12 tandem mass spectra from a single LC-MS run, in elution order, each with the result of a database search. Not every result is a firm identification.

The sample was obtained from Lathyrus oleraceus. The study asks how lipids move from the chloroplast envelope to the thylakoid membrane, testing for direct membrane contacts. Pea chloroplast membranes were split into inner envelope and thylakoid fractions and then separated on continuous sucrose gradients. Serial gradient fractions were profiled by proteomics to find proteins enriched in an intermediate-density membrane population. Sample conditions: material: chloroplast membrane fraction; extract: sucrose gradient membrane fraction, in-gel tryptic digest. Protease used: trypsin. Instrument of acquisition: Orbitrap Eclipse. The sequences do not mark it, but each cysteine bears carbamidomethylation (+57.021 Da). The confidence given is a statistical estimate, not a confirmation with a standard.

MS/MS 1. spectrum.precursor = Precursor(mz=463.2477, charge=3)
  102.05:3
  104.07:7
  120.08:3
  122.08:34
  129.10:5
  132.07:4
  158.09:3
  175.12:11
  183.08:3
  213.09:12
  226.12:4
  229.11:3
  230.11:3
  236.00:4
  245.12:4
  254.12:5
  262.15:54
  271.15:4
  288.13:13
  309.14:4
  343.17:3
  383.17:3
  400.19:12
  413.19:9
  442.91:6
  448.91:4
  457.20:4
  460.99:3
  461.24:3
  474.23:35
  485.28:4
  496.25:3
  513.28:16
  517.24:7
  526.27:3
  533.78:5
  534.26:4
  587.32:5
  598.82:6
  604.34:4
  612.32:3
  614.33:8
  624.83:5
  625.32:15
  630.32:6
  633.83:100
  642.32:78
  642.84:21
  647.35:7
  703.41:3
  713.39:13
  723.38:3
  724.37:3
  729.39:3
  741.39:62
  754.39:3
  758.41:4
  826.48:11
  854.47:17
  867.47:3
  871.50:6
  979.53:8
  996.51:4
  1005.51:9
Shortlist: none found

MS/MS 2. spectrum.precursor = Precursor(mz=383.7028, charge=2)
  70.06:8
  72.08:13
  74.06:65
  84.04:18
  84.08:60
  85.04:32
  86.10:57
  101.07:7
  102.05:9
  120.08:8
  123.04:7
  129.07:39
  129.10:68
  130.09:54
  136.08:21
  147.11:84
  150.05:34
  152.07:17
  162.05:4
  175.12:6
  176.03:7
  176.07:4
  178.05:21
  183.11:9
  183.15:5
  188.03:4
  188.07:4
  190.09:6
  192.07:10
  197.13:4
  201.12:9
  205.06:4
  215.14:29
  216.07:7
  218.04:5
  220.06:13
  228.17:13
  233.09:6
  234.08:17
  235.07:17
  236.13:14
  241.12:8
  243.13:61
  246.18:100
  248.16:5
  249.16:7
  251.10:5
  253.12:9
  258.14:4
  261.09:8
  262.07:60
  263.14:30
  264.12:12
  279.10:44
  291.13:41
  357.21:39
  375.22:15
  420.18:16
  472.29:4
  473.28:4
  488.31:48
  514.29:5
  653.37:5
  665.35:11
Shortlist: unassigned

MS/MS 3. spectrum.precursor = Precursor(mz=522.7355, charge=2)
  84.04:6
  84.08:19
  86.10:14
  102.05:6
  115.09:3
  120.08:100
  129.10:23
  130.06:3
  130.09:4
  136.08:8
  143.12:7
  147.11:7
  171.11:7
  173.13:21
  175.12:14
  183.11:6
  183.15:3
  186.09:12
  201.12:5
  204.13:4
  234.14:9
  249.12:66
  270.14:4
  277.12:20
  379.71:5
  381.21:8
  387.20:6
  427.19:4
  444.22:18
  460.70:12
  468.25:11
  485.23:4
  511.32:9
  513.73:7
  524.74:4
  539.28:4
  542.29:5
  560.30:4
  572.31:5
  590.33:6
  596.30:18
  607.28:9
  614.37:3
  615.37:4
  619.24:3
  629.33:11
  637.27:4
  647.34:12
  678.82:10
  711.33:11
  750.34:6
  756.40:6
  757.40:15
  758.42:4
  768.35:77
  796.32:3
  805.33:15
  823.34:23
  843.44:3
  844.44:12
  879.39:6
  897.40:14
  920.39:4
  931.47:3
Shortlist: {"FEANDYSAK": "70%", "none of these": "30%"}
Peaks accounted for:
147.11  y1
468.25  y4
768.35  y7
897.40  y8
277.12  b2
129.10  y1-H2O
130.09  y1-NH3
201.12  y2-NH3
750.34  y7-H2O
879.39  y8-H2O
249.12  a2
513.73  precursor-H2O 2+
84.04  immonium E-H2O
84.08  immonium K-NH3
102.05  immonium E
120.08  immonium F
136.08  immonium Y

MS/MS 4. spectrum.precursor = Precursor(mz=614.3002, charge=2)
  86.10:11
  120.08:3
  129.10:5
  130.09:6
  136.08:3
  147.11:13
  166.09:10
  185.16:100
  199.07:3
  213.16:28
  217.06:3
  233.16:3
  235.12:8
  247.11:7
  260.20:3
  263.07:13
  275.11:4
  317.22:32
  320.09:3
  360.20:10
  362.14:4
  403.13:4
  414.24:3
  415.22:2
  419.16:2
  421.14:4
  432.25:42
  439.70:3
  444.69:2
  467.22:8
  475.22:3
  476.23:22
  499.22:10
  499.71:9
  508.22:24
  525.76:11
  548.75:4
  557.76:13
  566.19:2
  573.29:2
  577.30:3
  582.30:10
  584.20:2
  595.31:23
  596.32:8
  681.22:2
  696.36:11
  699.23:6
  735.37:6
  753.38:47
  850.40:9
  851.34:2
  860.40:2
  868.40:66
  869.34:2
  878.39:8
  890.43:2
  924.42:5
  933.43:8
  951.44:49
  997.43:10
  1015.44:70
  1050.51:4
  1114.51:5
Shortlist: no peptide assigned

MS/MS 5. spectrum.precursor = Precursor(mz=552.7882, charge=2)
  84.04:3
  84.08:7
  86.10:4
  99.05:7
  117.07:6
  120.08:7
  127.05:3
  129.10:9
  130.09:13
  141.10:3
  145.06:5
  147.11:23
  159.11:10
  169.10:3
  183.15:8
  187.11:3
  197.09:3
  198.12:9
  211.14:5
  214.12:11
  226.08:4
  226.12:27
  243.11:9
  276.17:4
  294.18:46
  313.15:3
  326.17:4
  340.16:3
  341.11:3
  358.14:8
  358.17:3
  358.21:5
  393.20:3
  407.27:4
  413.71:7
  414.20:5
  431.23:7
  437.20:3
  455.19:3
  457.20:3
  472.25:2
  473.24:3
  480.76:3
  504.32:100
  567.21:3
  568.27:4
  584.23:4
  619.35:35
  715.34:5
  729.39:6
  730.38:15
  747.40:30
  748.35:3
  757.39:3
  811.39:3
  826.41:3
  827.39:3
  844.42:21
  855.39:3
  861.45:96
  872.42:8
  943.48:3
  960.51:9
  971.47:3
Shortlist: not identified

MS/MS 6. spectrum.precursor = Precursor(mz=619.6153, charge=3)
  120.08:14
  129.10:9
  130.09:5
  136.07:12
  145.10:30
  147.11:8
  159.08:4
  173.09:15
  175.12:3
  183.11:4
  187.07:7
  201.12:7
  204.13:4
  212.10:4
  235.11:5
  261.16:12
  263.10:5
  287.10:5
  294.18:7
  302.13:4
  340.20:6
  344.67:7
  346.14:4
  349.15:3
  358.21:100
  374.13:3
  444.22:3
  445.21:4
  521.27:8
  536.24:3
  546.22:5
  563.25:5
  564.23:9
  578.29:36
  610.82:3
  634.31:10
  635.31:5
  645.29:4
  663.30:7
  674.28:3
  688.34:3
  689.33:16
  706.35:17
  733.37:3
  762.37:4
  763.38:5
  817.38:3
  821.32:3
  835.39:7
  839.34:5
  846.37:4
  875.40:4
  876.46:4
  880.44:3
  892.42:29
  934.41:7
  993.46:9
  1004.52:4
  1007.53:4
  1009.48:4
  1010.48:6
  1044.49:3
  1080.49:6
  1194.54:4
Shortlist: unidentified

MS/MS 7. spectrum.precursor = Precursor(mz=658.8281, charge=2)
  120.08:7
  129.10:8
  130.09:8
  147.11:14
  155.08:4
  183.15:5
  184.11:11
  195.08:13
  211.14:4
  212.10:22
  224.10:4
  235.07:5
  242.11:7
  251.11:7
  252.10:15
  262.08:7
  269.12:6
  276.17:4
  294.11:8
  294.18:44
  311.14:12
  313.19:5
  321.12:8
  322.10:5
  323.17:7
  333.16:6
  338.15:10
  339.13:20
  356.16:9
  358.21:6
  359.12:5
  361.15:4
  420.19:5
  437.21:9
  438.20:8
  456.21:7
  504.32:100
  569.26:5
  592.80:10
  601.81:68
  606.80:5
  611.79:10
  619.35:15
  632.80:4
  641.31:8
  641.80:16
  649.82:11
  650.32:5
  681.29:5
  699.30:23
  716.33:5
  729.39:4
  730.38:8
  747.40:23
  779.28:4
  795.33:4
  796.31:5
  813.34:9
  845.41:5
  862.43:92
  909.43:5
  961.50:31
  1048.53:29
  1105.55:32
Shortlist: no confident match

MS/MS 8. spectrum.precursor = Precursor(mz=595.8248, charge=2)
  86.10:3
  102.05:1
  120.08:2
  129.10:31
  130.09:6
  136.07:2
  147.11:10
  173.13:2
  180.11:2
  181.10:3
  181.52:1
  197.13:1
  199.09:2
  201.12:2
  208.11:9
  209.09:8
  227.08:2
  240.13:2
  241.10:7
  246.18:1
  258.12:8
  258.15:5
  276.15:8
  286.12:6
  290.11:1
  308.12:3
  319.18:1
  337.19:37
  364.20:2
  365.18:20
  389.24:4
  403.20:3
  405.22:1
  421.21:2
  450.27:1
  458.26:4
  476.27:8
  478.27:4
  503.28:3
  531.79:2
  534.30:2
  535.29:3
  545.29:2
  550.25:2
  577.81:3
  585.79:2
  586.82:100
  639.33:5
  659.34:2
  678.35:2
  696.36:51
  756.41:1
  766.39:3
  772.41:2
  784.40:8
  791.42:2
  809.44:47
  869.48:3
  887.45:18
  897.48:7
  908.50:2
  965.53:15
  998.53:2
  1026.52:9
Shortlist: unassigned

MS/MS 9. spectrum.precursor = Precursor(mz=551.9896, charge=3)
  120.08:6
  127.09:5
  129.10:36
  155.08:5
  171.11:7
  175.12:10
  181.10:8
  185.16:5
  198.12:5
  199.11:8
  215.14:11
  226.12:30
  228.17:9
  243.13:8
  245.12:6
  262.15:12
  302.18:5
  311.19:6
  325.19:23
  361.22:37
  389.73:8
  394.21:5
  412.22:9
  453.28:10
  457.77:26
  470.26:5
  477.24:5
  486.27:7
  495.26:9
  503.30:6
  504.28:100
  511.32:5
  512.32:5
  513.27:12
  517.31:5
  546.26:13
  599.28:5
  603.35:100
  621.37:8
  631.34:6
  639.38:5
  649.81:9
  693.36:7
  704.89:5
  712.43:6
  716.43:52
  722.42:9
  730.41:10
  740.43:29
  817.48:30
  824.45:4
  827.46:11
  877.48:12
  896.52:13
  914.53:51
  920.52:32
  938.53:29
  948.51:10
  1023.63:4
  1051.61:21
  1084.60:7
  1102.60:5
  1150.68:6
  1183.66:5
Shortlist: no reliable match

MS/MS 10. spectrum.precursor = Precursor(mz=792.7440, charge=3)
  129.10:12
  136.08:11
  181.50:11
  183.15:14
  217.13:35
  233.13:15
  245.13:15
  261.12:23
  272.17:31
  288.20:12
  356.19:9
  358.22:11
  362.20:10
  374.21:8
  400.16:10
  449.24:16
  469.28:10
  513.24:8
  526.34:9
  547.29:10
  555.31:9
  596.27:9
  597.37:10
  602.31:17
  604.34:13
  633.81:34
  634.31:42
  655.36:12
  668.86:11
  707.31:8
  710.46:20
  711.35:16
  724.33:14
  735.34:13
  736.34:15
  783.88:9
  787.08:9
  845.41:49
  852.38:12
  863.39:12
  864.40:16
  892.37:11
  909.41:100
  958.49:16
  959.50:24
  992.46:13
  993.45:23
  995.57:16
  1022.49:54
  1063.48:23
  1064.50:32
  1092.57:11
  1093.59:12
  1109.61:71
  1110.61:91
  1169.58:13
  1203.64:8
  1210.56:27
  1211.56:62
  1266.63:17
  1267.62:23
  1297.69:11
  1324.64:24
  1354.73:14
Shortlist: not identified
Seems to contain ions of: KIGQVAIGGGGGNPFLGQQM[+15.9949]SSQK (3+, m/z 792.41): y3 362.20, y4 449.24, b5 526.34, y5 596.27, b6 597.37, b7 710.46, y6 724.33, y7 852.38, y8 909.41, b12 995.57, y9 1022.49, b13 1109.61

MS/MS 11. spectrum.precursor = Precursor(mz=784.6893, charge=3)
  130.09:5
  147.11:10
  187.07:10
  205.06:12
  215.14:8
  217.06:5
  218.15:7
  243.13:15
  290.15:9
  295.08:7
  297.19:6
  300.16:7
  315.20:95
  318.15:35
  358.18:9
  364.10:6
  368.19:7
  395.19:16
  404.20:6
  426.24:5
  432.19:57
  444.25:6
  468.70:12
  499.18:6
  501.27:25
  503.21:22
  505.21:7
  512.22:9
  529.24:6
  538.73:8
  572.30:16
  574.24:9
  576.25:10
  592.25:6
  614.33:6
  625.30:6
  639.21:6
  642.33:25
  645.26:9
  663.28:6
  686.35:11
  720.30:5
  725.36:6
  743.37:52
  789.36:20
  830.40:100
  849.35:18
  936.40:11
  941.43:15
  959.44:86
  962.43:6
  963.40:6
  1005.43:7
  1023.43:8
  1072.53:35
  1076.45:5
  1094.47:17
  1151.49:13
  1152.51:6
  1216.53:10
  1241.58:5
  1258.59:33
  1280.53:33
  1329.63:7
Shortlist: unidentified

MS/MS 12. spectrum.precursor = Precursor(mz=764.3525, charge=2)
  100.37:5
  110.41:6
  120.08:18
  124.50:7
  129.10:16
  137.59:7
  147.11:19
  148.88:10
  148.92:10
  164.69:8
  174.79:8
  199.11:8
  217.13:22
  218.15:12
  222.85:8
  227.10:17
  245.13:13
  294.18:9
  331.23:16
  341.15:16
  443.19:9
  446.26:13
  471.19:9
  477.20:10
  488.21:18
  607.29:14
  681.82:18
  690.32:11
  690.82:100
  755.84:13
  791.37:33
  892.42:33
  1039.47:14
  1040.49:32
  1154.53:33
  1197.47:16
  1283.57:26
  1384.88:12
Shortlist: none found
Seems to contain ions of: FPENFTGCQDLAK (2+, m/z 763.85): y1 147.11, y2 218.15, b2 245.13, y3 331.23, y4 446.26, b4 488.21, y7 791.37, y8 892.42